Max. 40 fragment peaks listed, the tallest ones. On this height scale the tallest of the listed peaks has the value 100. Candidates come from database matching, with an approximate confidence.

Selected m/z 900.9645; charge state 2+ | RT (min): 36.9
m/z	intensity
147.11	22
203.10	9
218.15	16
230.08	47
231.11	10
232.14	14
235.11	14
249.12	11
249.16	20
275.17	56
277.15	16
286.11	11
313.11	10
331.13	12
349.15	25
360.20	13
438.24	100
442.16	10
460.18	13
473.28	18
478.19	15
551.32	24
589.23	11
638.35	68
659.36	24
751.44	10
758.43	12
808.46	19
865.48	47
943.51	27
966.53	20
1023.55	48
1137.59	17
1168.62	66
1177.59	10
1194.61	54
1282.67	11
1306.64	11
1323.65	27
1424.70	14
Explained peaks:
232.14,y2
249.16,a2
277.15,b2
360.20,y3
473.28,y4
659.36,y5
758.43,y6
943.51,y8
1168.62,y10
1282.67,y11
1424.70,b13-NH3
Proposed sequence: YLAGNNPQGQVWLQGR
Posterior probability: 99%
Mods: none; Elemental formula: C80H121N25O23; Precursor error: +4.3 ppm; Explained intensity: 24%; Observed mass: 1799.914 Da; Termini: one end was not made by the enzyme; Residues the ladder does not order: Y1-L2, A3-N5, P7-Q8, G9-Q10, G15-R16

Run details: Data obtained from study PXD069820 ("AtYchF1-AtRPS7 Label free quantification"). Derived from Arabidopsis thaliana. Experimental condition: material: whole seedlings; time: 11 days old. The protease here was trypsin. Spectra from Orbitrap Fusion Lumos, fragmentation method HCD.